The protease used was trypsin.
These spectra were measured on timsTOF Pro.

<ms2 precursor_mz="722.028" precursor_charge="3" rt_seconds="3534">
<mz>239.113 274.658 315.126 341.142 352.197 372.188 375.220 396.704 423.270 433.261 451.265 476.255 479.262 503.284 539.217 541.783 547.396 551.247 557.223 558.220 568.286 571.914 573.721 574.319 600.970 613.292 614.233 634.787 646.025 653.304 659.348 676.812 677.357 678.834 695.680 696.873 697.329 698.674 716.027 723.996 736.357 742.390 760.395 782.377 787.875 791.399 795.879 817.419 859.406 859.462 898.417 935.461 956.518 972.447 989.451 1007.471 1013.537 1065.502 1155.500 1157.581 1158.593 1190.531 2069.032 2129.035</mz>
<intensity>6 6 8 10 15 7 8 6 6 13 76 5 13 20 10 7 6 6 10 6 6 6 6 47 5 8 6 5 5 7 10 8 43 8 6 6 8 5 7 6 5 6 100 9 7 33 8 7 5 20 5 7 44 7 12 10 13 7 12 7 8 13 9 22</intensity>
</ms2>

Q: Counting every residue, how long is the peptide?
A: 20 residues long.

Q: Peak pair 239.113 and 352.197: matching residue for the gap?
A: gap=113.084; residue=leucine or isoleucine (L/I); residue mass=113.084

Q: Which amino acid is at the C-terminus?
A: Lysine, written K.

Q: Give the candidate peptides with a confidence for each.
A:
  HTIVPENTDGSGPVWAQDLK (prob. 99%)

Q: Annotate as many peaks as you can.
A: 375.220 (y3), 503.284 (y4), 574.319 (y5), 760.395 (y6), 859.462 (y7), 956.518 (y8), 1013.537 (y9), 1157.581 (y11), 239.113 (b2), 352.197 (b3), 451.265 (b4), 274.658 (b5²⁺), 677.357 (b6), 791.399 (b7), 1007.471 (b9), 653.304 (b13²⁺), 795.879 (b15²⁺), 742.390 (y6-H2O), 372.188 (y6-NH3²⁺), 541.783 (y10-H2O²⁺), 898.417 (y17-NH3²⁺), 659.348 (b6-H2O), 989.451 (b9-H2O), 1190.531 (b12-H2O), 423.270 (a4), 716.027 (parent-H2O³⁺), 315.126 (int. AQD), 341.142 (int. PEN), 697.329 (int. PVWAQD), 1158.593 (y11+i)

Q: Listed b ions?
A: b2, b3, b4, b5, b6, b7, b9, b13 and b15.

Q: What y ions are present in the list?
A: y3, y4, y5, y6, y7, y8, y9 and y11.